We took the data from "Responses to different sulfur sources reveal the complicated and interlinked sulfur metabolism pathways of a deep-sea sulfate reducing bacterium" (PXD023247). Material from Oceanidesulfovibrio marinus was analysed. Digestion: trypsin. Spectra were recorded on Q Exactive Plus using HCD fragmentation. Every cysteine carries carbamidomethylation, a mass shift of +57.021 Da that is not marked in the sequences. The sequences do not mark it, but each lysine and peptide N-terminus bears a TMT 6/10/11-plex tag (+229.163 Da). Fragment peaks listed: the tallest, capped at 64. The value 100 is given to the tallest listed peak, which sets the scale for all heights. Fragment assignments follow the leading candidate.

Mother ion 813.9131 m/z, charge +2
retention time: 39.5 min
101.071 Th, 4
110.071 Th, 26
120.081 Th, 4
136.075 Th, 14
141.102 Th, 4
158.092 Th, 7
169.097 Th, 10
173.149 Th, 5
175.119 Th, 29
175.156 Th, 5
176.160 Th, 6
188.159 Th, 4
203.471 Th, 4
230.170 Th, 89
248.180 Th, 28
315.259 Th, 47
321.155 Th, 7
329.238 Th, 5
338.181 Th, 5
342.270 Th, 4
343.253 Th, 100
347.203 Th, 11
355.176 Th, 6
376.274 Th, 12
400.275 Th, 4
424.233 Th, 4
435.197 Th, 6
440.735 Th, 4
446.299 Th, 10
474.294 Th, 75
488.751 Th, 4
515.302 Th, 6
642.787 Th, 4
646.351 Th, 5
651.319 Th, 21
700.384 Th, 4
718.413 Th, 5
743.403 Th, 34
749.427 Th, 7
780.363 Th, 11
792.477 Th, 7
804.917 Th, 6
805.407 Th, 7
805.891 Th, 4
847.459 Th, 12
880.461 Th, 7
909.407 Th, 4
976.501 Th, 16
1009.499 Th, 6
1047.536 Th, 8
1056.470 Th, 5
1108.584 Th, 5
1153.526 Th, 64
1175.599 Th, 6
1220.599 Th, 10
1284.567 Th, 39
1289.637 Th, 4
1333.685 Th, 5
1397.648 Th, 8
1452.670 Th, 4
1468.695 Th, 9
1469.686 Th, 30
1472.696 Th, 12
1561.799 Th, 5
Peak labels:
immonium Q	101.071
immonium F	120.081
immonium Y	136.075
y1-NH3	158.092
y1	175.119
tag ion	230.170
a1	315.259
y2-NH3	321.155
y2	338.181
b1	343.253
y3-NH3	435.197
a2	446.299
b2	474.294
y10++	642.787
y5	651.319
b4	718.413
y6	780.363
b5	847.459
y7	909.407
b6	976.501
b7	1047.536
y8	1056.470
y9	1153.526
b8	1175.599
y10	1284.567
b9	1289.637
Best match: IMPFEEAQNYR (99%)
Modifications: only the fixed ones | Elemental formula: C70[13C]4H112N17[15N]O21S | Calculated mass: 1625.8075 Da | Error: +2.6 ppm | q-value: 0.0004 | Precursor neutral mass: 1625.812 Da | Specificity: one end was not made by the enzyme